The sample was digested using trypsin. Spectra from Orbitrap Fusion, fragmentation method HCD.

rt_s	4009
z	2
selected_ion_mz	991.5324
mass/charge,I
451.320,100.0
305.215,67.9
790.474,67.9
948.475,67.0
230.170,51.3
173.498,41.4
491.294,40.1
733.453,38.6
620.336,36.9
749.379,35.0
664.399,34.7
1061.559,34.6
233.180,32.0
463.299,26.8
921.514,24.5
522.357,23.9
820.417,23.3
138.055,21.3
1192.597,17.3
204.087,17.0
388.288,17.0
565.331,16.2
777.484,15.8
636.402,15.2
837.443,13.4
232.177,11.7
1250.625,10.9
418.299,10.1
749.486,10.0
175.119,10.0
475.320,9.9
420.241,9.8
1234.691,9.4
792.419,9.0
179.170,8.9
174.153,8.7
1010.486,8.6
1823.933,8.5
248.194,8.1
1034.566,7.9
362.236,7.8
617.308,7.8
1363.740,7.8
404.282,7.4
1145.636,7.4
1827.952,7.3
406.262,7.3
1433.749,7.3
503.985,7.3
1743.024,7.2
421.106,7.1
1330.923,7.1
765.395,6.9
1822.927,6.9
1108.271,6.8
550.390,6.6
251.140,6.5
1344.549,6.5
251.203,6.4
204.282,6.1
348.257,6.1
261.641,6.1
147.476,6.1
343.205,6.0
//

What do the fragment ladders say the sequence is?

The neutral mass of the precursor (m/z 991.5324, 2+) is 1981.050 Da.

y series, read from the C-terminus, beginning at water plus a proton (19.018):
y1 451.320: +432.302 = K(+304.21)
y2 522.357: +71.037 = A
y3 636.402: +114.045 = N
y4 733.453: +97.051 = P
y5 790.474: +57.021 = G
y6 921.514: +131.040 = M
MH+ minus the last y ion: 1060.54 = a stretch that the mass alone does not identify

b series, read from the N-terminus, starting from a proton (1.007):
b1 491.294: +490.287 = W with the terminal +304.21
b2 620.336: +129.042 = E
b3 749.379: +129.043 = E
b4 820.417: +71.038 = A
b5 948.475: +128.058 = Q
b6 1061.559: +113.084 = L/I
b7 1192.597: +131.038 = M

(+304.21)-WEEAQLMGPNAK(+304.21), calculated mass 1981.059 Da, is the peptide that was matched. Note that the steps do not separate L from I.

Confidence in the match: almost certain, 99%
Annotated peaks:
305.215 → tag ion
451.320 → y1
463.299 → a1
491.294 → b1
522.357 → y2
620.336 → b2
636.402 → y3
733.453 → y4
749.379 → b3
790.474 → y5
792.419 → a4
820.417 → b4
921.514 → y6
948.475 → b5
1061.559 → b6
1145.636 → y8-NH3
1192.597 → b7